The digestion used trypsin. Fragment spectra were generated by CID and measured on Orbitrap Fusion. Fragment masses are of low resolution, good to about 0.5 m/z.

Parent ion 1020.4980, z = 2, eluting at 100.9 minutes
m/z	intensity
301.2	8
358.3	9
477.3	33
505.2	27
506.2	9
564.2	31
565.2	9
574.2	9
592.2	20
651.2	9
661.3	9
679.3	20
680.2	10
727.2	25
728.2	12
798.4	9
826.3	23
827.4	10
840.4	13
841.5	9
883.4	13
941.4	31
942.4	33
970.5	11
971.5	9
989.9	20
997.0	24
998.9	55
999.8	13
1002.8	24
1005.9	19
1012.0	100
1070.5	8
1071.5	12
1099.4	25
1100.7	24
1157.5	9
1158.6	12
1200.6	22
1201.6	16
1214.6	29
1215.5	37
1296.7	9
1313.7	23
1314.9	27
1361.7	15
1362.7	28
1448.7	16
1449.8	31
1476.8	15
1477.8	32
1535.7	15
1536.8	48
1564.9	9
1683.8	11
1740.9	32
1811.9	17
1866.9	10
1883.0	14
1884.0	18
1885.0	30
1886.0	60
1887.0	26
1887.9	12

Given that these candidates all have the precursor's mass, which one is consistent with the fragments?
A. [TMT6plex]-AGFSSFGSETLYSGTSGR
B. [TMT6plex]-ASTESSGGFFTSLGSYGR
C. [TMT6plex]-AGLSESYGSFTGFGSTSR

A, [TMT6plex]-AGFSSFGSETLYSGTSGR. b and y ions matched to peaks: 23 for A, 3 for B and 3 for C.

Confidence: 99%
Ion assignments: 301.2 -> b1, 358.3 -> b2, 477.3 -> y5 or a3, 505.2 -> b3, 506.2 -> b3 isotope, 564.2 -> y6, 565.2 -> y6 isotope, 574.2 -> b4-H2O, 592.2 -> b4, 651.2 -> a5, 661.3 -> b5-H2O, 679.3 -> b5, 680.2 -> b5 isotope, 727.2 -> y7, 728.2 -> y7 isotope, 798.4 -> a6, 826.3 -> b6, 827.4 -> b6 isotope, 840.4 -> y8, 841.5 -> y8 isotope, 883.4 -> b7, 941.4 -> y9, 942.4 -> a8, 970.5 -> b8, 1070.5 -> y10, 1071.5 -> a9, 1099.4 -> b9, 1157.5 -> y11, 1200.6 -> b10, 1201.6 -> b10 isotope, 1214.6 -> y12, 1313.7 -> b11, 1361.7 -> y13, 1448.7 -> y14, 1476.8 -> b12, 1535.7 -> y15